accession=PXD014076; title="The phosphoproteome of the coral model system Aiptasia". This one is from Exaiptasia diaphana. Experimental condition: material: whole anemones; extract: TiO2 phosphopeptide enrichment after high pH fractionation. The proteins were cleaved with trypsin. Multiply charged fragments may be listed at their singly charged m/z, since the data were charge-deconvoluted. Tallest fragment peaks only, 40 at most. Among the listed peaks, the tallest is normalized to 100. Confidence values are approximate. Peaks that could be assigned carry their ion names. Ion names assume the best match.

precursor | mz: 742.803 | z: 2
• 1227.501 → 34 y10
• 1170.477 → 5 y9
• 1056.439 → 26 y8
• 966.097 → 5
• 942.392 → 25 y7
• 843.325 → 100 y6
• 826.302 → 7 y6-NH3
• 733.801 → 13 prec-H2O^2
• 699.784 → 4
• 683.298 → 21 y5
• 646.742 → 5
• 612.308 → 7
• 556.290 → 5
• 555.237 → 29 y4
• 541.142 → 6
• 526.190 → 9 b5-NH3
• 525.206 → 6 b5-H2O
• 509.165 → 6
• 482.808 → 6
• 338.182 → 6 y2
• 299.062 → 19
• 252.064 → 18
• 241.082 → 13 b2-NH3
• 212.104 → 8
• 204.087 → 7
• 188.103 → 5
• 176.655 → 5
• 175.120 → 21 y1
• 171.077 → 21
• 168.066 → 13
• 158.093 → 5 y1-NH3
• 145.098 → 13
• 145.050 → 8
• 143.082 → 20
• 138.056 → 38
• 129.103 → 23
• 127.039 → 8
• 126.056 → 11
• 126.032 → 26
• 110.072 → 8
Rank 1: QEGNNVC(cam)QGC(cam)YR
Probability correct: 99%
Not ruled out: nothing close
Molecular formula: C57H89N21O22S2
Matched intensity: 52%
Bonds covered: 9 of 11
Protein's organism: Exaiptasia diaphana